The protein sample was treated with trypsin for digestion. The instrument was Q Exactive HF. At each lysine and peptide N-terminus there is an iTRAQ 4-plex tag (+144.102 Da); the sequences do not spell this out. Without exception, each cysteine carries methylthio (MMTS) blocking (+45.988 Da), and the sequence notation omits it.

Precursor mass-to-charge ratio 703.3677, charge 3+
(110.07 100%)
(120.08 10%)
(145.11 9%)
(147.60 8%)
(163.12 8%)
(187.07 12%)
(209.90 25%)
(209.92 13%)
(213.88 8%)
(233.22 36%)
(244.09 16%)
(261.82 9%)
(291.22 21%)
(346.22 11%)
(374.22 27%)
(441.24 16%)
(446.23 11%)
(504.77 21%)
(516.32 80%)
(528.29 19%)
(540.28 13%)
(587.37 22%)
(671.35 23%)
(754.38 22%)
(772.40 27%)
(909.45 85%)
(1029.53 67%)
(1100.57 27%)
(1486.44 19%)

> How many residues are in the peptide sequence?
It has 18 residues.

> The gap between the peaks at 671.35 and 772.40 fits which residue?
It works out to 101.05, which fits threonine (T) (residue mass 101.05).

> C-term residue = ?
Lysine, symbol K.

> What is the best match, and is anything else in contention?
SAAPAETHVAPSEEAPQK
Conf.: high, 99%

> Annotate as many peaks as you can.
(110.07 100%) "imm(H)"
(120.08 10%) "?"
(145.11 9%) "cleaved tag"
(147.60 8%) "?"
(163.12 8%) "?"
(187.07 12%) "?"
(209.90 25%) "?"
(209.92 13%) "?"
(213.88 8%) "?"
(233.22 36%) "?"
(244.09 16%) "?"
(261.82 9%) "?"
(291.22 21%) "y1"
(346.22 11%) "a3"
(374.22 27%) "b3"
(441.24 16%) "?"
(446.23 11%) "b8-H2O^2+"
(504.77 21%) "b9^2+"
(516.32 80%) "y3"
(528.29 19%) "?"
(540.28 13%) "b10^2+"
(587.37 22%) "y4"
(671.35 23%) "b6"
(754.38 22%) "b7-H2O"
(772.40 27%) "b7"
(909.45 85%) "b8"
(1029.53 67%) "y8"
(1100.57 27%) "y9"
(1486.44 19%) "?"